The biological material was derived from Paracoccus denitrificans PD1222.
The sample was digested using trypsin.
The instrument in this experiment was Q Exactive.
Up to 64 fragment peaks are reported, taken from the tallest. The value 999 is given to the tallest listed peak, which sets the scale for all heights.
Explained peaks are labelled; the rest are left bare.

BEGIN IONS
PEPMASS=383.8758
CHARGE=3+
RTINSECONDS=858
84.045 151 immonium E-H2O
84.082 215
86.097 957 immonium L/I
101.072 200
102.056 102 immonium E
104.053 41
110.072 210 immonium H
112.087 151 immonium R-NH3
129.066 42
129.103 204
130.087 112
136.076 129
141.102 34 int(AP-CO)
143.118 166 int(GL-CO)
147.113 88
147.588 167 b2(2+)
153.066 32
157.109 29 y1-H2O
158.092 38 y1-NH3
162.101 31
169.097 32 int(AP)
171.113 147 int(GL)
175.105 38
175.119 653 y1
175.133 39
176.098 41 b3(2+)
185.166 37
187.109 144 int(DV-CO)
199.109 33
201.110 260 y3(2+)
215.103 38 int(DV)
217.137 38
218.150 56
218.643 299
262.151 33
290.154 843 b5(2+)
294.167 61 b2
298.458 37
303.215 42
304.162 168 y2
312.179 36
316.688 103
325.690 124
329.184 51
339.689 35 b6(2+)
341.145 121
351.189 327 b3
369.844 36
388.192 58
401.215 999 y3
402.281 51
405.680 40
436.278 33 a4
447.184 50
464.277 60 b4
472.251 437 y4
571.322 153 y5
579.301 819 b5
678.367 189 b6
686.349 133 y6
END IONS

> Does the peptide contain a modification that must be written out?
No.

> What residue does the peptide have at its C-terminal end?
R (arginine).

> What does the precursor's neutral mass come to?
A neutral mass of 1148.606 Da follows from (m/z − 1.00728) × 3.

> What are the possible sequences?
RHGLDVAPER
Conf.: 99%

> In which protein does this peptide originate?
Aminotransferase (Pden_2672, A1B5G5), residues 81 to 90.

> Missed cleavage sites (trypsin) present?
1 found, after R1.

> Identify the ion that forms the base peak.
That's y3 at m/z 401.215, in other words the last 3 residues (PER), charge 1+.

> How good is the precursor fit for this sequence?
Expected m/z 383.8756; deviation +0.4 ppm.